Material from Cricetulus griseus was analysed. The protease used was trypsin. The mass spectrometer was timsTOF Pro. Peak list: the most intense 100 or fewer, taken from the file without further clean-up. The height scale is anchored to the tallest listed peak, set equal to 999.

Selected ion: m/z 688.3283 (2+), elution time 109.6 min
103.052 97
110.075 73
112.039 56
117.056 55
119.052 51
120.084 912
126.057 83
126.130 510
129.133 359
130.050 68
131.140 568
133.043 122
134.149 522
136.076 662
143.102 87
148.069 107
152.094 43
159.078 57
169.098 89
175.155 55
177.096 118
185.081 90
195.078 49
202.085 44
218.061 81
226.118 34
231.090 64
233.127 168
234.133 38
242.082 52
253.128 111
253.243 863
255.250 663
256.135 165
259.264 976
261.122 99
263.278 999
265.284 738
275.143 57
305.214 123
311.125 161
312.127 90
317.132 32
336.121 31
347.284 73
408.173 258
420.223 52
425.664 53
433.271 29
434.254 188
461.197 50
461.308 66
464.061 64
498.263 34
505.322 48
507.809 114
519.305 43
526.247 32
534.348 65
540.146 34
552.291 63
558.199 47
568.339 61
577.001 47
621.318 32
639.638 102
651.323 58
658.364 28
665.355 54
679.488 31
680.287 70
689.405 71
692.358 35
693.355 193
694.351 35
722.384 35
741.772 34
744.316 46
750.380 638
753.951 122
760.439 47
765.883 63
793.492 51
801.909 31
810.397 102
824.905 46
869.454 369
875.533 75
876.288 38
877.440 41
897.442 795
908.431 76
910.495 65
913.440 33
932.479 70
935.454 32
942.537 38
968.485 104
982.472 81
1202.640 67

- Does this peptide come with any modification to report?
  Yes. Reportable: a TMTpro tag on the N-terminus and carbamidomethylation on C3.

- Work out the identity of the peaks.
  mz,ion
311.13,y2
408.17,y3
434.25,b1
693.36,b3
750.38,b4
897.44,b5
968.49,b6
130.05,y1-H2O
461.20,y4-H2O
505.32,a2
665.36,a3
722.38,a4
869.45,a5
133.04,imm. C(cam)
136.08,imm. Y
305.21,tag ion
126.13,reporter
129.13,reporter
131.14,reporter
134.15,reporter

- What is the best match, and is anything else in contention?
  [TMTpro]-EVC[Carbamidomethyl]GFAPYE
How sure: very high, 98%
Alternatives: nothing close

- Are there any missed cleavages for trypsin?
  None present.

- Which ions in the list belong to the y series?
  y2 and y3.